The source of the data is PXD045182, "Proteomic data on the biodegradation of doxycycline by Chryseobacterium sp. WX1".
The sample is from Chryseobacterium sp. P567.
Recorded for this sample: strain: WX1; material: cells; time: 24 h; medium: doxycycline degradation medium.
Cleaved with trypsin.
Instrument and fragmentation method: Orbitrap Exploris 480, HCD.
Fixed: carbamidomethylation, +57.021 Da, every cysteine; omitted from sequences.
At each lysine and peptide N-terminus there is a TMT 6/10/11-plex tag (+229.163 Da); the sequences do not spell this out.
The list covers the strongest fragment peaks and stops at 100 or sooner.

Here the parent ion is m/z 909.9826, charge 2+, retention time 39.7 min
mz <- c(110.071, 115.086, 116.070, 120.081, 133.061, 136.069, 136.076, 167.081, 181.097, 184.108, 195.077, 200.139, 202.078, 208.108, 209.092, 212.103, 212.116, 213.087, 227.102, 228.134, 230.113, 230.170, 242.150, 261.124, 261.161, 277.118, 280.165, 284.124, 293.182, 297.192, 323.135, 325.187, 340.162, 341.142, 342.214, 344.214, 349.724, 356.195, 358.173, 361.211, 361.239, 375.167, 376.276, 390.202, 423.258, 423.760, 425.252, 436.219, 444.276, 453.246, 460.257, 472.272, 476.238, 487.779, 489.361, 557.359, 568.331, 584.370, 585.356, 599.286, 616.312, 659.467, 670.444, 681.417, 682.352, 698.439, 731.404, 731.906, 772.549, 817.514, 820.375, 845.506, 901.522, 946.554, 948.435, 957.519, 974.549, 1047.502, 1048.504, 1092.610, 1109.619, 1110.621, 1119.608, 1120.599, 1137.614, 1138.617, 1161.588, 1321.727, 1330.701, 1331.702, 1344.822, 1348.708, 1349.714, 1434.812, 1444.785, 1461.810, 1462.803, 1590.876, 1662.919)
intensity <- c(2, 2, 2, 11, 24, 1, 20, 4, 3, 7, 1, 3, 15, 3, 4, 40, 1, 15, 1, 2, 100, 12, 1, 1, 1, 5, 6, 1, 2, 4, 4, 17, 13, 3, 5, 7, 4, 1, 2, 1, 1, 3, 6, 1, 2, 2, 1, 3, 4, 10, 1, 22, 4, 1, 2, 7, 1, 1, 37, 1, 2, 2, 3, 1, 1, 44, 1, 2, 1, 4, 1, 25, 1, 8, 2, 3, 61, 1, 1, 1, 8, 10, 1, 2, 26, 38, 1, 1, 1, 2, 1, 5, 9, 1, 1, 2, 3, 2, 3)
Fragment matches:
m/z 133.061: y1 +N
m/z 230.113: y2 +P
m/z 358.173: y3 +Q
m/z 682.352: y6 +PNI
m/z 344.214: b1 +N
m/z 472.272: b2 +Q
m/z 585.356: b3 +I
m/z 698.439: b4 +L
m/z 845.506: b5 +F
m/z 974.549: b6 +E
m/z 1137.614: b7 +Y
m/z 1348.708: b9 +PN
m/z 212.103: y2-H2O
m/z 213.087: y2-NH3
m/z 340.162: y3-H2O
m/z 341.142: y3-NH3
m/z 453.246: y4-H2O
m/z 568.331: b3-NH3
m/z 681.417: b4-NH3
m/z 957.519: b6-NH3
m/z 1119.608: b7-H2O
m/z 1330.701: b9-H2O
m/z 444.276: a2
m/z 557.359: a3
m/z 670.444: a4
m/z 817.514: a5
m/z 946.554: a6
m/z 1109.619: a7
m/z 200.139: NI-CO internal
m/z 228.134: NI internal
m/z 242.150: QI internal
m/z 261.124: YP internal
m/z 261.161: LF internal
m/z 277.118: FE internal
m/z 325.187: PNI internal
m/z 356.195: NIQ internal
m/z 375.167: YPN internal
m/z 390.202: LFE internal
m/z 120.081: imm F
m/z 136.076: imm Y
m/z 230.170: whole tag
m/z 1110.621: a7 iso1
m/z 1331.702: b9-H2O iso1
Interpretation: NQILFEYPNIQPN, probability 0.99
Precursor error: -0.5 ppm; Share of listed intensity explained: 76%; Bonds covered: 11 of 12; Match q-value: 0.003; Observed mass: 1817.951 Da; Order not shown by the fragments: P8-N9